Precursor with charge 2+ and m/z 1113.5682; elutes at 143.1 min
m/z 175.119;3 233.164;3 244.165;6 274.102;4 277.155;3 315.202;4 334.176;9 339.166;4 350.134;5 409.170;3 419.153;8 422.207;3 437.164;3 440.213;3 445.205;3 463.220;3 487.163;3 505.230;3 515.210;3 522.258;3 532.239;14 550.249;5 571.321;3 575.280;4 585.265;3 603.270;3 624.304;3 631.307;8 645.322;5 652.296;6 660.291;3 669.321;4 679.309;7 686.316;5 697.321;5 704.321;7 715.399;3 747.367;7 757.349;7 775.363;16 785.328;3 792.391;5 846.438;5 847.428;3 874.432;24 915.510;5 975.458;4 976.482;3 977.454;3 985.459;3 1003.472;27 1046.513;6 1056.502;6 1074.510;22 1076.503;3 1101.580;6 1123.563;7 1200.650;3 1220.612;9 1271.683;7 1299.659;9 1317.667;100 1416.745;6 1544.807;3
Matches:
- LFSEGYLVPPGSTYTAVEAPK | 90%
PTMs: none
Calculated mass: 2225.1256 Da
Error: -1.7 ppm
Share of listed intensity explained: 43%
Bond coverage: 8 of 20
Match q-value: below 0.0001
Measured neutral mass: 2225.122 Da
Fragment ions:
y2 244.165
y3 315.202
y7 715.399
y11 1123.563
y12 1220.612
y13 1317.667
y14 1416.745
b6 697.321
y13-H2O 1299.659
b6-H2O 679.309
b7-H2O 792.391
a2 233.164
a6 669.321
int SEG 274.102
int GYL 334.176
int PPGS 339.166
int EGY 350.134
int GSTY 409.170
int SEGY 437.164
int PPGST 440.213
int EGYL 463.220

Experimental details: The biological material was derived from Schistosoma mansoni. Sample details: material: male head; time: adult, 45 days after mouse infection; sex: male. Digestion of the proteins employed trypsin.